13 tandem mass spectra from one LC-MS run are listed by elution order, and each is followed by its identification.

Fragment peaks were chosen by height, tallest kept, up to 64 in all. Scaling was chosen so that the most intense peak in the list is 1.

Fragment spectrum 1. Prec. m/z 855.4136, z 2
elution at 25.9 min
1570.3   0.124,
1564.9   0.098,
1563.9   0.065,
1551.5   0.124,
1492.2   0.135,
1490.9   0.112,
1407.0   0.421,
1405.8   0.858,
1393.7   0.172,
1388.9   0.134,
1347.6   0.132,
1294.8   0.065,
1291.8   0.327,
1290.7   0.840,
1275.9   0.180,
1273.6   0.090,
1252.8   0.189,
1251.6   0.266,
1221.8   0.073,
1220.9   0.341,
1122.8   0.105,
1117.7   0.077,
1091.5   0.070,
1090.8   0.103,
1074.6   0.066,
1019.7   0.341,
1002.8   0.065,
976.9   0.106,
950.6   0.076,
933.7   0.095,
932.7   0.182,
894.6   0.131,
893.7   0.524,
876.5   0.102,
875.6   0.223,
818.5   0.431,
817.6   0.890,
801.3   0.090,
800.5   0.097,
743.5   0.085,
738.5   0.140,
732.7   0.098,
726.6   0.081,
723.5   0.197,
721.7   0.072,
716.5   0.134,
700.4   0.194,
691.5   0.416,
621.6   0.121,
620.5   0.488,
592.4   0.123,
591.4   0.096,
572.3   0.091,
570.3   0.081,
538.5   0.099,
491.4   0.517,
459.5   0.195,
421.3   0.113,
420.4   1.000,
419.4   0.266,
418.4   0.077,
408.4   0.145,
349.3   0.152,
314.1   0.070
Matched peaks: b1 = 420.4, b1 M+1 = 421.3, y4 = 459.5, b2 = 491.4, y5-H2O = 570.3, a3 = 592.4, b3 = 620.5, b3 M+1 = 621.6, b4 = 691.5, y6 = 716.5, y7-NH3 = 800.5, y7 = 817.6, y7 M+1 = 818.5, b6 = 893.7, b6 M+1 = 894.6, y8 = 932.7, y8 M+1 = 933.7, y9 = 1019.7, y10 = 1090.8, b8 = 1122.8, b9 = 1251.6, y12-NH3 = 1273.6, y12 = 1290.7, y12 M+1 = 1291.8, a10 = 1294.8
Best hit: [iTRAQ8plex]-DAEASDTQEAVNR (confidence 99%)
Calculated mass: 1708.8171 Da
Mass error: -2.6 ppm
Intensity explained: 57%
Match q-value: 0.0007

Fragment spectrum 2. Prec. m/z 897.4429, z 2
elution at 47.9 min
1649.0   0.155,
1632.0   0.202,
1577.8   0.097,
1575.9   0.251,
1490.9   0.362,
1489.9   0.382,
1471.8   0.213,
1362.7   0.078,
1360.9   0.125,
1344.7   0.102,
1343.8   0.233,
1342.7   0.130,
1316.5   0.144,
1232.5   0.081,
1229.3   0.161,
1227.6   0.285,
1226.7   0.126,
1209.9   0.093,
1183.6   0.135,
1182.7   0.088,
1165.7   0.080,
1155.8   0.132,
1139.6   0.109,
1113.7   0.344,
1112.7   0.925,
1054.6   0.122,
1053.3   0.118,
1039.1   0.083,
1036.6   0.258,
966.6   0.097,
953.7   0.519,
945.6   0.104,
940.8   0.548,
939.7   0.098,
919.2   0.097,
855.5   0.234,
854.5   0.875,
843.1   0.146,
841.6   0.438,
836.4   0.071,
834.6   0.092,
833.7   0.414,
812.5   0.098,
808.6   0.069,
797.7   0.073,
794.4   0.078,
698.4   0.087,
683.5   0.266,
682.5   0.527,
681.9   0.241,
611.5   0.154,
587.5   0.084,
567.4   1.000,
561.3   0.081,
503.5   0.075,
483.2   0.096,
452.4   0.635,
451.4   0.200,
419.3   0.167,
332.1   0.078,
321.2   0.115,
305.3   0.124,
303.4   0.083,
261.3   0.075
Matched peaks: y1 = 451.4, b1 = 452.4, b2 = 567.4, y2 = 611.5, b3 = 682.5, b3 M+1 = 683.5, b5-H2O = 836.4, y4 = 841.6, b5 = 854.5, b5 M+1 = 855.5, y5 = 940.8, b6 = 953.7, b7-H2O = 1036.6, b7 = 1054.6, y7 = 1112.7, y7 M+1 = 1113.7, b8-H2O = 1165.7, b8 = 1183.6, y8 = 1227.6, y9 = 1342.7, b9 = 1343.8, b9 M+1 = 1344.7
Best hit: [iTRAQ8plex]-FDDGDVTEC[Carbamidomethyl]K[iTRAQ8plex] (confidence 99%)
Calculated mass: 1792.8763 Da
Mass error: -2.8 ppm
Intensity explained: 59%
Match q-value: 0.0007

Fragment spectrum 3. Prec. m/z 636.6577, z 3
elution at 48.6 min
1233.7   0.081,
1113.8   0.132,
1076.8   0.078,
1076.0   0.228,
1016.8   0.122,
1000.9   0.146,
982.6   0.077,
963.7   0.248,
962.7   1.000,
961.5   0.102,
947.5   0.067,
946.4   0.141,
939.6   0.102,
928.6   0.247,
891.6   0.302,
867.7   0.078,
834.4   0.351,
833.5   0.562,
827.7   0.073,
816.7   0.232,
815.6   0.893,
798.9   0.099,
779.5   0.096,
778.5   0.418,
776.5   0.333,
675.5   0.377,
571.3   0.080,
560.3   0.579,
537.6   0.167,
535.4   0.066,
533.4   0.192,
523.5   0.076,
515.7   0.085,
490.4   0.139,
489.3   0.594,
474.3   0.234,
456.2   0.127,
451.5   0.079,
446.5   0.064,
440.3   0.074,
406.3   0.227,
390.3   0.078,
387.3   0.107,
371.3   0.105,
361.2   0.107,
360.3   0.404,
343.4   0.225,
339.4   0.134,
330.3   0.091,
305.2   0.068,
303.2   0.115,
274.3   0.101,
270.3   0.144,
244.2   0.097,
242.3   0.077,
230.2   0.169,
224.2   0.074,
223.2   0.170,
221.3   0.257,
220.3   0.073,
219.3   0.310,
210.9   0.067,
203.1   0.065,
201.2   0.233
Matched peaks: y2 = 303.2, y3 = 360.3, y3 M+1 = 361.2, b1 = 406.3, b5(2+) = 446.5, y4 = 489.3, y4 M+1 = 490.4, b2 = 535.4, y5 = 560.3, y6 = 675.5, y7 = 776.5, b4 = 778.5, b4 M+1 = 779.5, y8 = 833.5, y8 M+1 = 834.4, b14(2+) = 867.7, b5 = 891.6, y9 = 946.4, y9 M+1 = 947.5, b6 = 962.7, b6 M+1 = 963.7, b9 = 1233.7
Best hit: [iTRAQ8plex]-TEQDLALGTDAEGQR (confidence 99%)
Calculated mass: 1906.9539 Da
Mass error: -1.4 ppm
Intensity explained: 50%
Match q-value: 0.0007

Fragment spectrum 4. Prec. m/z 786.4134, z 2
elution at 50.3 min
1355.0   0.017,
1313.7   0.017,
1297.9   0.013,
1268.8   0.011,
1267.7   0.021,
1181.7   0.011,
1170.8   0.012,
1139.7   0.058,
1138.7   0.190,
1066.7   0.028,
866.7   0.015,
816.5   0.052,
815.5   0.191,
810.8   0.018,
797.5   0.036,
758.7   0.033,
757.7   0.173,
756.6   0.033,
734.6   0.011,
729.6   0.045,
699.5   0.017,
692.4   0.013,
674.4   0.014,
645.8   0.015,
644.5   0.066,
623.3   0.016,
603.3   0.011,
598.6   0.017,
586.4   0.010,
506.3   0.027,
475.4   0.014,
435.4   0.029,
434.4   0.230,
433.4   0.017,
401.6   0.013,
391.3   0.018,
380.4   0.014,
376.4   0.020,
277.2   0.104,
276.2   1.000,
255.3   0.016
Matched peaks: y2 = 276.2, y3 = 391.3, b1 = 434.4, b1 M+1 = 435.4, y4 = 506.3, b3 = 644.5, a4 = 729.6, b4 = 757.7, b4 M+1 = 758.7, y7-H2O = 797.5, y7 = 815.5, y7 M+1 = 816.5, b7 = 1066.7, y10 = 1138.7, y10 M+1 = 1139.7, b8 = 1181.7
Best hit: [iTRAQ8plex]-EPLLPPDDDTR (confidence 99%)
Calculated mass: 1570.8146 Da
Mass error: -1.5 ppm
Intensity explained: 82%
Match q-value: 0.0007

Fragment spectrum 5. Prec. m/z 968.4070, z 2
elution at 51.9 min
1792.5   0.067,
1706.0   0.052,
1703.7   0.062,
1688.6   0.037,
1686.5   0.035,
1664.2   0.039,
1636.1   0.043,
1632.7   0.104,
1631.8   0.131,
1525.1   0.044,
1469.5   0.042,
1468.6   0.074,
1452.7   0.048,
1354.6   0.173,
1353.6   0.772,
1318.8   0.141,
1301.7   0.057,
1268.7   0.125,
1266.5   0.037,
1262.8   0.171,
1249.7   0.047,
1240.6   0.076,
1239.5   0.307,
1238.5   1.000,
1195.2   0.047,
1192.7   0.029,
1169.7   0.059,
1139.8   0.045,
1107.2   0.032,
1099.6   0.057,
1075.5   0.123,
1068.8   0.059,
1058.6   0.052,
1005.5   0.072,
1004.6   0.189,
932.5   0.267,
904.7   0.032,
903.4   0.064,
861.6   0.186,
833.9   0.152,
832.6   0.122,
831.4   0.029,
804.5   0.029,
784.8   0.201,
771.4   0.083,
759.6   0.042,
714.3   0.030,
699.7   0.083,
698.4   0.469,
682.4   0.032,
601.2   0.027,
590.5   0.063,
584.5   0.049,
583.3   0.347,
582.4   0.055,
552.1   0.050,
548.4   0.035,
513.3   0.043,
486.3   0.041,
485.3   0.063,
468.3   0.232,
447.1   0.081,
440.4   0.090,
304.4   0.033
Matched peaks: a1 = 440.4, b1 = 468.3, b2 = 583.3, b3 = 698.4, b4 = 861.6, a5 = 904.7, b5 = 932.5, y8 = 1004.6, y8 M+1 = 1005.5, y9 = 1075.5, y10 = 1238.5, y10 M+1 = 1239.5, b8-NH3 = 1249.7, b8 = 1266.5, y11 = 1353.6, y11 M+1 = 1354.6, y12 = 1468.6, y12 M+1 = 1469.5
Best hit: [iTRAQ8plex]-YDDYAGYNYC[Carbamidomethyl]DGR (confidence 99%)
Calculated mass: 1934.8048 Da
Mass error: -2.8 ppm
Intensity explained: 60%
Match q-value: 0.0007

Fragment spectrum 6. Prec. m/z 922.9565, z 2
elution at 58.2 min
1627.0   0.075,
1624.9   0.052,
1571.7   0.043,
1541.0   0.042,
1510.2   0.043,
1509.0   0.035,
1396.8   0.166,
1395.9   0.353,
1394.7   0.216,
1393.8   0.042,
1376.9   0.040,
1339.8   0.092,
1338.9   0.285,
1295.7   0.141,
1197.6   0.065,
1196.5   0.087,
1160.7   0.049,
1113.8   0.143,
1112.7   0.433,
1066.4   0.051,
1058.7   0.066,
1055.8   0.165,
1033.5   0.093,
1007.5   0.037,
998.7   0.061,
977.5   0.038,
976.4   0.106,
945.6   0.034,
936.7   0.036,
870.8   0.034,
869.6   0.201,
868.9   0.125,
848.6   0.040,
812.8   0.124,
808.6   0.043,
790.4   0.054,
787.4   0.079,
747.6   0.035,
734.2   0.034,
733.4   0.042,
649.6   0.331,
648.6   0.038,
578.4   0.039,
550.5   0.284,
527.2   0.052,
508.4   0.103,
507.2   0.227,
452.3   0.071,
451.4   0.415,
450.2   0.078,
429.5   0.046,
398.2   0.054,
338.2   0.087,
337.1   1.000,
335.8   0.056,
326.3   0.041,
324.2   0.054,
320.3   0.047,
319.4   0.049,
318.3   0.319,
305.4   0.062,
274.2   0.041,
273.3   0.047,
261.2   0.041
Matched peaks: b2 = 337.1, b3 = 450.2, y1 = 451.4, y1 M+1 = 452.3, b4 = 507.2, b4 M+1 = 508.4, y2 = 550.5, y3 = 649.6, b6 = 733.4, b7 = 790.4, y4 = 812.8, y5 = 869.6, y5 M+1 = 870.8, b9 = 976.4, b9 M+1 = 977.5, y6 = 998.7, b10 = 1033.5, y7 = 1055.8, y8 = 1112.7, y8 M+1 = 1113.8, b11 = 1196.5, b11 M+1 = 1197.6, b12 = 1295.7, y10 = 1338.9, y10 M+1 = 1339.8, b13 = 1394.7, y11 = 1395.9, y11 M+1 = 1396.8, y12 = 1509.0
Best hit: [Acetyl]-M[Oxidation]M[Oxidation]LGPEGGEGYVVK[iTRAQ8plex] (confidence 99%)
Calculated mass: 1843.9003 Da
Mass error: -1.0 ppm
Intensity explained: 73%
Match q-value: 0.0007

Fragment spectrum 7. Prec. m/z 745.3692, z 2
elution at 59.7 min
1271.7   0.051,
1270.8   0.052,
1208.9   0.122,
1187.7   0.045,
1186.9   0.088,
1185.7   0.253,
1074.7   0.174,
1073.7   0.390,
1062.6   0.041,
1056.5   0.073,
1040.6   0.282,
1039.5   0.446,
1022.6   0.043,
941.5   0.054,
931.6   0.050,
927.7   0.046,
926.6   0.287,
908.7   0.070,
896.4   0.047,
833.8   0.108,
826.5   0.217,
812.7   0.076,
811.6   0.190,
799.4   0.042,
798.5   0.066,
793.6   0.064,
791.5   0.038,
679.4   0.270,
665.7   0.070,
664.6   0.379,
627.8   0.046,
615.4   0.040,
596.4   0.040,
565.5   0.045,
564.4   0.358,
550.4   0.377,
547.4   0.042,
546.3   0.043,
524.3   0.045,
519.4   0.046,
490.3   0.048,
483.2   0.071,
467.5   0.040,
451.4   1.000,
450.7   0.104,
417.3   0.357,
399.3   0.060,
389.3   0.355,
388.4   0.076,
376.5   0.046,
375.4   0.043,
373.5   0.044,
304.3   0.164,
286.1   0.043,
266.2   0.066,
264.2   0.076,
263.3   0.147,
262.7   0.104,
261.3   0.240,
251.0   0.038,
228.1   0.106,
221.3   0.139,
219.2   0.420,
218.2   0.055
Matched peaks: b2 = 304.3, a3 = 389.3, b3-H2O = 399.3, b3 = 417.3, y1 = 451.4, b4-H2O = 546.3, y2 = 550.4, b4 = 564.4, b4 M+1 = 565.5, y3 = 664.6, y3 M+1 = 665.7, b5 = 679.4, y4 = 811.6, y4 M+1 = 812.7, b6 = 826.5, y5-H2O = 908.7, y5 = 926.6, y5 M+1 = 927.7, b8-NH3 = 1022.6, b8 = 1039.5, b8 M+1 = 1040.6, y6 = 1073.7, y6 M+1 = 1074.7
Best hit: [Acetyl]-M[Oxidation]NIM[Oxidation]DFNVK[iTRAQ8plex] (confidence 99%)
Calculated mass: 1488.7259 Da
Mass error: -1.4 ppm
Intensity explained: 63%
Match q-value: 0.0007

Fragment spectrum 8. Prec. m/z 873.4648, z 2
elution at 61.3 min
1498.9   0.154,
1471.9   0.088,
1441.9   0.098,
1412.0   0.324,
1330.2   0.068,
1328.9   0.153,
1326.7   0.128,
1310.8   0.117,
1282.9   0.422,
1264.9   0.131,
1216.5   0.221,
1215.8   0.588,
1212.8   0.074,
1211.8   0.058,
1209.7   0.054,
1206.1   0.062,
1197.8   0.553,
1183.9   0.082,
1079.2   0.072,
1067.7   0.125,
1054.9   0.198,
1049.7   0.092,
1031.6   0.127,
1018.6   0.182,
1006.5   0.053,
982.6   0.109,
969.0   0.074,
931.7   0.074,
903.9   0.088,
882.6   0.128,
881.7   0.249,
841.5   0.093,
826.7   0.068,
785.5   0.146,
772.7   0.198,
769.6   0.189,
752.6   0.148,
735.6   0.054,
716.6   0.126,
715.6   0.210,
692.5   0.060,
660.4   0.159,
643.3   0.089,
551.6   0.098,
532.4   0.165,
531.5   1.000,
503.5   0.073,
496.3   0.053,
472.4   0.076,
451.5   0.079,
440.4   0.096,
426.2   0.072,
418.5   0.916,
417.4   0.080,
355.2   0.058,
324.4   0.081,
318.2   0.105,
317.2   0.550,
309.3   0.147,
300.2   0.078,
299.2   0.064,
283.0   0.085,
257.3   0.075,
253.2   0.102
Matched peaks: b1 = 418.5, a2 = 503.5, b2 = 531.5, b2 M+1 = 532.4, y6 = 692.5, b4 = 715.6, b4 M+1 = 716.6, b5 = 772.7, y10 = 1031.6, b8 = 1054.9, b9 = 1183.9, y12 = 1215.8, b10-H2O = 1264.9, b10 = 1282.9, y13-H2O = 1310.8, y13 = 1328.9, b11 = 1412.0, b12 = 1498.9
Best hit: [iTRAQ8plex]-LLPSGPGQEVESQT (confidence 99%)
Calculated mass: 1744.9150 Da
Mass error: +0.0 ppm
Intensity explained: 48%
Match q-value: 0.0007

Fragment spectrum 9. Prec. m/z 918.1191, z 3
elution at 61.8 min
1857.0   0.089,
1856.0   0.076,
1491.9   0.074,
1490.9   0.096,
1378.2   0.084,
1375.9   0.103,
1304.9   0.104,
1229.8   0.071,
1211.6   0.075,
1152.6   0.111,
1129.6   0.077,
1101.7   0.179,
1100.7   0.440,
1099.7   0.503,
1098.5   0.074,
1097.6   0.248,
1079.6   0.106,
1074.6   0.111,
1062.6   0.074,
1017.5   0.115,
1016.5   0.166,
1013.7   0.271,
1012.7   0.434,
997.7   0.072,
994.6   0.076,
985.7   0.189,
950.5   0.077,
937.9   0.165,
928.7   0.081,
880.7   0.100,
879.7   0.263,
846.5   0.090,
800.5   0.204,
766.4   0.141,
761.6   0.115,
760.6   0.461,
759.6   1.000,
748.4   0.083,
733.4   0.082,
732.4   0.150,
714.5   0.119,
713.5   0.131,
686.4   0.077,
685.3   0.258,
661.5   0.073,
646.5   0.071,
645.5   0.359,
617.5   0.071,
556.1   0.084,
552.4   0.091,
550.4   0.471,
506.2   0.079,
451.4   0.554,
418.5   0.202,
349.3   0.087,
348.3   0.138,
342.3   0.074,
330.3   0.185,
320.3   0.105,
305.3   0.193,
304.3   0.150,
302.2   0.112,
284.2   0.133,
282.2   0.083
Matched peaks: b1 = 418.5, y1 = 451.4, y2 = 550.4, a3 = 617.5, b3 = 645.5, b3 M+1 = 646.5, y3 = 713.5, b4 = 759.6, b4 M+1 = 760.6, y4 = 800.5, y5-H2O = 879.7, y5-H2O M+1 = 880.7, b14(2+) = 928.7, b6 = 985.7, y6-H2O = 994.6, y15(2+) = 997.7, y6 = 1012.7, y6 M+1 = 1013.7, y7 = 1099.7, a8 = 1129.6, b9 = 1304.9, b11 = 1490.9, b11 M+1 = 1491.9, b14 = 1856.0, b14 M+1 = 1857.0
Best hit: [iTRAQ8plex]-LNINPEDGM[Oxidation]ADYSDPSYVK[iTRAQ8plex] (confidence 90%)
Calculated mass: 2751.3523 Da
Mass error: -6.1 ppm
Intensity explained: 55%
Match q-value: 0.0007

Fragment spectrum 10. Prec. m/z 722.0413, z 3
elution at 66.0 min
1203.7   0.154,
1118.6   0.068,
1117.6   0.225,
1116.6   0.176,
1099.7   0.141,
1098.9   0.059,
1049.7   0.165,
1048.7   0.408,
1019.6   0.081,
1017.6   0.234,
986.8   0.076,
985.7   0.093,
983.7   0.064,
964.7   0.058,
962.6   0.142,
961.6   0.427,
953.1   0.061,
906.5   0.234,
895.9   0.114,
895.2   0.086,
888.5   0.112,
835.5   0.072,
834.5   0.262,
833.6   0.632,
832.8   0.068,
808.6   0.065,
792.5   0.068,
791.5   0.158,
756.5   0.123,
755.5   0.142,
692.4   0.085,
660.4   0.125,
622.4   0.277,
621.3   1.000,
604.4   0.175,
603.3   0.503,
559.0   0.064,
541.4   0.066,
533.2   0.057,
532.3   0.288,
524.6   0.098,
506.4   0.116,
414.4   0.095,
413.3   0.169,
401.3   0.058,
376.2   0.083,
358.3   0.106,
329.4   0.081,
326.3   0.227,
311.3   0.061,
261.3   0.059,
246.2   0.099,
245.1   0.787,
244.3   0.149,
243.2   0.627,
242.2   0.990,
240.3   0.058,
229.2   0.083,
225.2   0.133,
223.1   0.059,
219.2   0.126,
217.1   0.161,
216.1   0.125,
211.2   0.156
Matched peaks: y2 = 261.3, b3(2+) = 311.3, y3 = 376.2, b2 = 506.4, y4 = 532.3, y4 M+1 = 533.2, y10(2+) = 559.0, y5 = 603.3, y5 M+1 = 604.4, b3 = 621.3, b3 M+1 = 622.4, a4 = 692.4, y7 = 791.5, y7 M+1 = 792.5, b5 = 833.6, b5 M+1 = 834.5, b14(2+) = 895.2, y8 = 906.5, b6 = 961.6, b6 M+1 = 962.6, y9 = 1019.6, b7 = 1048.7, b7 M+1 = 1049.7, y10 = 1116.6, y11 = 1203.7
Best hit: [iTRAQ8plex]-NSDVLQSPLDSTARDEL (confidence 99%)
Calculated mass: 2163.0962 Da
Mass error: +2.7 ppm
Intensity explained: 48%
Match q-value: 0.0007

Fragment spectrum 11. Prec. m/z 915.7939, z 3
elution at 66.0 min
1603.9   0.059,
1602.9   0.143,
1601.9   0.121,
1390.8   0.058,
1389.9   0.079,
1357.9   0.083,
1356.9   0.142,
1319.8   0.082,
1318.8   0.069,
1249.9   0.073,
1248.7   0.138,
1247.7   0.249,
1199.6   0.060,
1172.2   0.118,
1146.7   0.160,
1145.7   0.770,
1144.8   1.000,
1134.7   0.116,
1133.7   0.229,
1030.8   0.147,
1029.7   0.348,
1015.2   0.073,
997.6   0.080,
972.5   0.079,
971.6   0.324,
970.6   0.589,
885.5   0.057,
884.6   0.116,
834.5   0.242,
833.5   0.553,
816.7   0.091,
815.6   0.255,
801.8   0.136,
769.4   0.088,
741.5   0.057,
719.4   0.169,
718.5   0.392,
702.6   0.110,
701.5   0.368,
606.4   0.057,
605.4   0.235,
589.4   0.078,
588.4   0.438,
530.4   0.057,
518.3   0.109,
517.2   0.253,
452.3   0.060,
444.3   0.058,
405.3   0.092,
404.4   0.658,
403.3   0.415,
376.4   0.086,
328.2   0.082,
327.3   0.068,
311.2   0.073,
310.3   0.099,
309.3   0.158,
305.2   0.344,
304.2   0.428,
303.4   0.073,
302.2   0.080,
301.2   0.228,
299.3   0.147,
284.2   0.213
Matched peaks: y2 = 304.2, a1 = 376.4, y3 = 403.3, b1 = 404.4, b1 M+1 = 405.3, b3 or y5-NH3 = 588.4, y5 = 605.4, y5 M+1 = 606.4, b4 = 701.5, b4 M+1 = 702.6, y6 = 718.5, y6 M+1 = 719.4, y14(2+) = 801.8, b5 = 815.6, b5 M+1 = 816.7, y7 = 833.5, y7 M+1 = 834.5, y8 = 970.6, y8 M+1 = 971.6, b7 = 1029.7, b7 M+1 = 1030.8, y9 = 1133.7, y9 M+1 = 1134.7, b8 = 1144.8, b8 M+1 = 1145.7, y10 = 1247.7, y10 M+1 = 1248.7, y11 = 1318.8, b10 = 1356.9, b10 M+1 = 1357.9, y12 = 1389.9, y12 M+1 = 1390.8, y14 = 1601.9, y14 M+1 = 1602.9
Best hit: [iTRAQ8plex]-VIAINVDDPDAANYHDISDVER (confidence 99%)
Calculated mass: 2744.3560 Da
Mass error: +1.4 ppm
Intensity explained: 74%
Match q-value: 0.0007

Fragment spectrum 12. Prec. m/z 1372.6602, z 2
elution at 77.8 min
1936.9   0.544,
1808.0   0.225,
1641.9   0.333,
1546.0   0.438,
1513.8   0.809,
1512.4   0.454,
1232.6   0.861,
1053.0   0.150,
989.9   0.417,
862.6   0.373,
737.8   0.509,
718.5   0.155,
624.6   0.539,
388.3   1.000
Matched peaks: b3 = 624.6, b4 = 737.8, y8 = 989.9, b7 = 1053.0, b11 = 1513.8, y13 = 1546.0, y15 = 1808.0, y16 = 1936.9
Best hit: [iTRAQ8plex]-TAFLAEDFNAEEINLDC[Carbamidomethyl]TNPR (confidence 90%)
Calculated mass: 2743.3066 Da
Mass error: -0.3 ppm
Intensity explained: 53%
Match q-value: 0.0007

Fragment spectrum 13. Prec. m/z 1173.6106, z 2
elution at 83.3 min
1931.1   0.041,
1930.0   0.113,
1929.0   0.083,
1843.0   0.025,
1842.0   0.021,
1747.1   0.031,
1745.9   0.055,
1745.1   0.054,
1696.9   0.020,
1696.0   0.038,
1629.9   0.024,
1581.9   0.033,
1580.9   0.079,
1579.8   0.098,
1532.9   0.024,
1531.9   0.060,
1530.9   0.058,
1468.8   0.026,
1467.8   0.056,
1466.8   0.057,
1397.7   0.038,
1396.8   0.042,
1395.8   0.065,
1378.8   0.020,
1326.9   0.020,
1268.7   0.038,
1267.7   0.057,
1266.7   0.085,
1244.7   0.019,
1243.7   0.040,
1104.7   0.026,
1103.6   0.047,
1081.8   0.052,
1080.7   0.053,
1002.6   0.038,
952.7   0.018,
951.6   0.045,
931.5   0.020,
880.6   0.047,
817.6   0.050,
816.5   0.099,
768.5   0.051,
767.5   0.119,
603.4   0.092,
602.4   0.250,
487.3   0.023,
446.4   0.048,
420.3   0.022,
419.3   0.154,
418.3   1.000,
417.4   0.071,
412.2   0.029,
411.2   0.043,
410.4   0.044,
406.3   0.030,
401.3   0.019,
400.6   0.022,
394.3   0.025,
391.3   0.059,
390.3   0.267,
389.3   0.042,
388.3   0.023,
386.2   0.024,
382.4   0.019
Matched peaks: y3 = 389.3, a1 = 390.3, b1 = 418.3, b1 M+1 = 419.3, y4 = 446.4, b2-H2O = 487.3, y6 = 602.4, y6 M+1 = 603.4, b4 = 767.5, b4 M+1 = 768.5, y8 = 816.5, y8 M+1 = 817.6, b5 = 880.6, y9 = 931.5, b6 = 951.6, b6 M+1 = 952.7, y10 = 1002.6, b7 = 1080.7, y11 = 1103.6, y11 M+1 = 1104.7, b8 = 1243.7, b8 M+1 = 1244.7, y12 = 1266.7, y12 M+1 = 1267.7, b9-H2O = 1326.9, y13-NH3 = 1378.8, y13 = 1395.8, y13 M+1 = 1396.8, y14 = 1466.8, y14 M+1 = 1467.8, b11 = 1530.9, b11 M+1 = 1531.9, y15 = 1579.8, y15 M+1 = 1580.9, b12 = 1629.9, b13 = 1745.1, b13 M+1 = 1745.9, y17 = 1842.0, y17 M+1 = 1843.0, y18 = 1929.0, a16 = 1930.0
Best hit: [iTRAQ8plex]-ISFDLAEYTADVDGVGTLR (confidence 99%)
Calculated mass: 2345.2058 Da
Mass error: +0.4 ppm
Intensity explained: 82%
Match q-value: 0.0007

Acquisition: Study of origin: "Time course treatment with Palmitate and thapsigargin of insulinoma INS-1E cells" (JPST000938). The sample originates from Rattus rattus. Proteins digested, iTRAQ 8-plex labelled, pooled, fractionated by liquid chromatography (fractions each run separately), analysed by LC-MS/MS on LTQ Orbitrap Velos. Sample conditions: material: INS-1E insulinoma cells; strain: INS-1E. Proteolytic enzyme: trypsin. Peptides were fragmented with CID and the spectra were recorded on LTQ Orbitrap Velos. Fragment m/z values are accurate only to about 0.5.